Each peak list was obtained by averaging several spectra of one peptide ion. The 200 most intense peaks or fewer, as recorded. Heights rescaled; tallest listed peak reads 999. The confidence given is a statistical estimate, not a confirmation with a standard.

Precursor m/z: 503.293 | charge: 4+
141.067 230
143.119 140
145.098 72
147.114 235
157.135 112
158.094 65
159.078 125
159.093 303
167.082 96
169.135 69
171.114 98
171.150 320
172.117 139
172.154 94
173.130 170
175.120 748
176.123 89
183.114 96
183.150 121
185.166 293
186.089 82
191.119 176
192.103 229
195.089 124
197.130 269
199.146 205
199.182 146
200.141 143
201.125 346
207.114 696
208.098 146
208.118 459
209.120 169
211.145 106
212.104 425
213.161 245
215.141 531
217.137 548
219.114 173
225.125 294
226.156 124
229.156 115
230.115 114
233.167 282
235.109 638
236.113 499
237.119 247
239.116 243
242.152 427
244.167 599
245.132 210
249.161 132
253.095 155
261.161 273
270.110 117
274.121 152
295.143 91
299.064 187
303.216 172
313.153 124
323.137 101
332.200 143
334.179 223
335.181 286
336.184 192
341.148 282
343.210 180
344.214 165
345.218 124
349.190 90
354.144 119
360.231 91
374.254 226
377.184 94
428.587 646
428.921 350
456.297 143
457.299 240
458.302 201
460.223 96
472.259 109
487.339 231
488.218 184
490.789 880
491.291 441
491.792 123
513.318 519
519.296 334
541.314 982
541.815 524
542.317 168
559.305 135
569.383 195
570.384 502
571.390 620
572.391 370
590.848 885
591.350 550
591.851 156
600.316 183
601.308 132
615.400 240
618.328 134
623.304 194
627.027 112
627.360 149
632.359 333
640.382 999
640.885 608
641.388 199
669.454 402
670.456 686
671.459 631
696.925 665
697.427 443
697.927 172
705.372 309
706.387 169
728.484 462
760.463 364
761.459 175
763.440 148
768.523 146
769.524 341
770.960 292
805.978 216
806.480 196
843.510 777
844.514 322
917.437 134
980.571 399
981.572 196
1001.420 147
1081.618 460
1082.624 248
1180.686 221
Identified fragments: y1-NH3 (158.094), y1 (175.120), y1 isotope (176.123), int GTA-H2O (212.104), b2-NH3 (225.125), int GTA (230.115), b2 (242.152), y2 (303.216), int AFL (332.200), int THD (354.144), int FLV (360.231), y3 (374.254), int GTAF (377.184), y4 (487.339), y8++ (490.789), y8++ isotope (491.291), y8++ 2nd isotope (491.792), y9++ (541.314), y9++ isotope (541.815), y9++ 2nd isotope (542.317), y10++ (590.848), y10++ isotope (591.350), y10++ 2nd isotope (591.851), b6-H2O (600.316), b6-NH3 (601.308), y5 (615.400), b6 (618.328), y11++ (640.382), y11++ isotope (640.885), y11++ 2nd isotope (641.388), y12++ (696.925), y12++ isotope (697.427), y12++ 2nd isotope (697.927), y6 (728.484), y14++ (805.978), y14++ isotope (806.480), y7 (843.510), y7 isotope (844.514), y8 (980.571), y8 isotope (981.572), y9 (1081.618), y9 isotope (1082.624), y10 (1180.686)
Sequence: LQGTAFLVVTHDLQLAKR
Confidence in the match: firm, 99%
Modifications: none
Molecular formula: C91H152N26O25
Theoretical neutral mass: 2009.1422 Da
Explained intensity: 40%
Protein's organism: Escherichia coli

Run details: Sampled organism(s): Escherichia coli. Acquired with HCD fragmentation.